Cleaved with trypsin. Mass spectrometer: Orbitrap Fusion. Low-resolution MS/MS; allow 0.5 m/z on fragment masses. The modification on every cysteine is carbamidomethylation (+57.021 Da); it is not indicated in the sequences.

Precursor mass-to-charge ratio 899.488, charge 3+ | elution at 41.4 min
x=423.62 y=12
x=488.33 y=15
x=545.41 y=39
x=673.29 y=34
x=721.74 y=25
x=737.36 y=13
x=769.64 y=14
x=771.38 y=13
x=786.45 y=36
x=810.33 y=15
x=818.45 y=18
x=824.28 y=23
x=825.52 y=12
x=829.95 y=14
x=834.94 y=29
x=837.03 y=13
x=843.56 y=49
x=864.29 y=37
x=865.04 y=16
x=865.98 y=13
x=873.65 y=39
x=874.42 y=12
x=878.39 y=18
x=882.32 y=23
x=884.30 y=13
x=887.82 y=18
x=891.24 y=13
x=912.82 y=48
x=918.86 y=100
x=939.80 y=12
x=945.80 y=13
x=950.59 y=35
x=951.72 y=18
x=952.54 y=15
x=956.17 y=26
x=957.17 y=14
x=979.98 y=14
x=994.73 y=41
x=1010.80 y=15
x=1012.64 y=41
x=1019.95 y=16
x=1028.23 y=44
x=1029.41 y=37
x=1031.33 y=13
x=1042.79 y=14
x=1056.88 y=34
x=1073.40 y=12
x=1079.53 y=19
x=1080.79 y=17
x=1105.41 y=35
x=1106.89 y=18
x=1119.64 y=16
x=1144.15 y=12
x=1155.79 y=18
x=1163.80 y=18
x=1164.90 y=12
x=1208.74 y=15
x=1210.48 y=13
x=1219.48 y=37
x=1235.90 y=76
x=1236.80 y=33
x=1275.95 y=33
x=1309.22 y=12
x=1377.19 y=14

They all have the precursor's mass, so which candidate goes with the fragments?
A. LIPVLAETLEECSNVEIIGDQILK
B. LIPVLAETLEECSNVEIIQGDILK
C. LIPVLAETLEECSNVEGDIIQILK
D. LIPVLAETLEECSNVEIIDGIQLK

Option B, LIPVLAETLEECSNVEIIQGDILK. Matched fragment ions of the b and y series: 11 for A, 13 for B, 9 for C and 11 for D.

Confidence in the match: 99%
Ions assigned: {"y22²⁺": 1235.90, "b18²⁺": 1012.64, "y5": 545.41, "y15²⁺": 873.65, "b22²⁺": 1219.48, "y7": 786.45, "b9": 950.59, "b20²⁺": 1105.41, "y6": 673.29, "b23²⁺": 1275.95, "b15²⁺": 834.94, "b17²⁺": 956.17, "b10": 1079.53, "b9 M+1": 951.72, "y15-H2O²⁺": 865.04, "b11": 1208.74, "y4": 488.33}